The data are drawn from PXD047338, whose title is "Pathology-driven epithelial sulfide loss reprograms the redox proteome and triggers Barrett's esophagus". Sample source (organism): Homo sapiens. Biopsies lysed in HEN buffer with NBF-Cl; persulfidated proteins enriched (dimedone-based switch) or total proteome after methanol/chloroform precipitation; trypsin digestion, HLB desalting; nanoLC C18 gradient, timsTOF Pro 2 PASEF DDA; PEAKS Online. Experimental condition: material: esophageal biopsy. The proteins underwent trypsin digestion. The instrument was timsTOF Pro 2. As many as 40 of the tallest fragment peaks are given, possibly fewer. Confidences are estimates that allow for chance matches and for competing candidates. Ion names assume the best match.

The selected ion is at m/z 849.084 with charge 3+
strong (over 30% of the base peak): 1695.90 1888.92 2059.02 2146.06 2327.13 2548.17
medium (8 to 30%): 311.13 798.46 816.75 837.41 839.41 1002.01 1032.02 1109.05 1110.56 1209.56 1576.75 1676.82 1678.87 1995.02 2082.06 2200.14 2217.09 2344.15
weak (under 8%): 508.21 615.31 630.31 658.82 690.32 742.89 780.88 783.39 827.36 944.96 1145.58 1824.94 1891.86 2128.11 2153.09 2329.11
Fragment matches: 798.46 [y6]; 630.31 [y11++]; 658.82 [y12++]; 1576.75 [y14]; 1888.92 [y17]; 944.96 [y17++]; 2059.02 [y19]; 2146.06 [y20]; 2217.09 [y21]; 1109.05 [y21++]; 1995.02 [y19-CH4SO]; 2082.06 [y20-CH4SO]; 2153.09 [y21-CH4SO]; 2327.13 [y22-H2O]; 311.13 [b3-H2O]
Proposed peptide: EAQASGLNVVM[Oxidation]LGM[Oxidation]AGADPEQLRR
Certainty: 90%
Mods: oxidation on M11 and oxidation on M14; Calculated mass: 2544.2425 Da; Bonds covered: 8 of 23; Species: Homo sapiens; Residues the ladder does not order: E1-Q3, G6-L7, N8-V10, M11-L12, M14-D18, P19-R24